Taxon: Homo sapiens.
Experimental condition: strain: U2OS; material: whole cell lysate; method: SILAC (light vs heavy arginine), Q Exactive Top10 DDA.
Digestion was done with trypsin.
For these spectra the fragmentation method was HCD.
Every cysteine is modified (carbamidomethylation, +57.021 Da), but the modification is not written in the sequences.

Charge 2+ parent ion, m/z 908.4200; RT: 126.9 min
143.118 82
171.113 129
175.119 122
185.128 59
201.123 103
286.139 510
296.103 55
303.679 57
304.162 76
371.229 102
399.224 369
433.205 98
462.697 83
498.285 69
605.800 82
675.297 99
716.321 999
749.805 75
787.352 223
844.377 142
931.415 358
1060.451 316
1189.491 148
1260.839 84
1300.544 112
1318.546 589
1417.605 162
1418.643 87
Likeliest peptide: AVDLVEEESGAPGEEQ[+0.9840]R (99%)
PTMs: deamidation on Q16
Molecular formula: C74H118N20O33
Monoisotopic mass: 1814.8170 Da
Precursor error: +4.6 ppm
Backbone bonds with an ion: 13 of 16
Protein match: Pre-mRNA-splicing factor ATP-dependent RNA helicase DHX16 (DHX16, O60231)
Observed mass: 1814.825 Da
Order not fixed by the main ion series: A1-V2, P12-E14
Identified fragments:
175.119: y1
304.162: y2
433.205: y3
716.321: y6
787.352: y7
844.377: y8
931.415: y9
1060.451: y10
1189.491: y11
1318.546: y12
1417.605: y13
171.113: b2
286.139: b3
399.224: b4
143.118: a2
371.229: a4